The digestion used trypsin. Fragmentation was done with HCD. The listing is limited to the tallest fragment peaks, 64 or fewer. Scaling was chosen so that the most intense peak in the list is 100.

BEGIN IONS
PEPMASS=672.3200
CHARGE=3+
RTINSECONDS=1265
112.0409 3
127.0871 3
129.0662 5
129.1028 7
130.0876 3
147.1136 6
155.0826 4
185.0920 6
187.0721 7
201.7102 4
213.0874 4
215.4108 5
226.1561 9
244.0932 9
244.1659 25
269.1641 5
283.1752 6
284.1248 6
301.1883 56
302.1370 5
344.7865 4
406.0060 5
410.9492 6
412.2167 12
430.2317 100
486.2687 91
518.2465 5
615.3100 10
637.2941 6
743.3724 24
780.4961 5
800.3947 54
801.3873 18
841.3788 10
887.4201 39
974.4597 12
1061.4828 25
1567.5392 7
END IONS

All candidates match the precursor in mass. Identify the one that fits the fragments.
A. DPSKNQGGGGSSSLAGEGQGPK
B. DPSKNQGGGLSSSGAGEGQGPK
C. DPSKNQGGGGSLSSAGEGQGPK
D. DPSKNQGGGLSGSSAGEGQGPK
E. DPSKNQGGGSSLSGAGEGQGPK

The answer is B. Number of matched b and y ions: 8 for A, 12 for B, 8 for C, 10 for D and 10 for E.

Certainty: secure
Annotation:
y(1): 147.1136
y(2): 244.1659
y(3): 301.1883
y(5): 486.2687
y(6): 615.3100
y(8): 743.3724
y(9): 800.3947
y(10): 887.4201
y(11): 974.4597
y(12): 1061.4828
b(2): 213.0874
b(9): 841.3788
y(1)-H2O: 129.1028
y(1)-NH3: 130.0876
y(2)-H2O: 226.1561
y(3)-H2O: 283.1752
y(4)-NH3: 412.2167
a(2): 185.0920
int GP-CO: 127.0871
int GA: 129.0662
int GP: 155.0826
int GE: 187.0721
int GEG: 244.0932